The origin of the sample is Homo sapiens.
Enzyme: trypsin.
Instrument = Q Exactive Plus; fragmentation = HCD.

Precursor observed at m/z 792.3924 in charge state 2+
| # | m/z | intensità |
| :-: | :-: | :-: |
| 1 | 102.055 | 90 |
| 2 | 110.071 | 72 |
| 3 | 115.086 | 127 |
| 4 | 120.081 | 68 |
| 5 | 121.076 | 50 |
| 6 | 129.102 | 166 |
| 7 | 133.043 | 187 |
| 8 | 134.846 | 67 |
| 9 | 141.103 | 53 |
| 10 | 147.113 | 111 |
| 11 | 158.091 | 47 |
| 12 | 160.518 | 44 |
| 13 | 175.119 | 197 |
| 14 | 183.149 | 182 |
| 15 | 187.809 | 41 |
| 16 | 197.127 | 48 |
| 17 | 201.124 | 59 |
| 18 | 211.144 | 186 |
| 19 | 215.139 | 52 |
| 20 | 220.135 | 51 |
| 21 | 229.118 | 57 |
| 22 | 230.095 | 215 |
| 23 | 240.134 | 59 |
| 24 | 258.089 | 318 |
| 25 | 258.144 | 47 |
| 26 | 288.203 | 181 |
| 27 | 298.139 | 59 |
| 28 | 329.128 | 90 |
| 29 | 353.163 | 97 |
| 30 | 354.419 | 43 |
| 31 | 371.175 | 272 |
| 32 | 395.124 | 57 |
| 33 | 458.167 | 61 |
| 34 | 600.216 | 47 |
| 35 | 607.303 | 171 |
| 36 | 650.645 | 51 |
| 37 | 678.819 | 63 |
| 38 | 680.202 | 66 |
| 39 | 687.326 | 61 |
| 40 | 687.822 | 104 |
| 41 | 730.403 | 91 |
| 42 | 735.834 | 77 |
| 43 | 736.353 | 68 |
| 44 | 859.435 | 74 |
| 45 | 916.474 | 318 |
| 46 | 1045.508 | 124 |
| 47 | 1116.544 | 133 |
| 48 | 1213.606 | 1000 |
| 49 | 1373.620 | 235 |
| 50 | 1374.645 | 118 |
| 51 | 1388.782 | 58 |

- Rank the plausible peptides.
  - LPC[Carbamidomethyl]PAEGEAELELR (0.99)

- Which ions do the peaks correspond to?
  102.055,imm(E)
133.043,imm(C(cam))
158.091,y1-NH3
175.119,y1
183.149,a2
211.144,b2
230.095,int PC[Carbamidomethyl]-CO
258.089,int PC[Carbamidomethyl]
288.203,y2
298.139,int PAE
329.128,int C[Carbamidomethyl]PA
353.163,b3-H2O
371.175,b3
458.167,int C[Carbamidomethyl]PAE
607.303,y11^2
678.819,y12-NH3^2
687.326,y12^2
730.403,y6
735.834,y13^2
859.435,y7
916.474,y8
1045.508,y9
1116.544,y10
1213.606,y11
1373.620,y12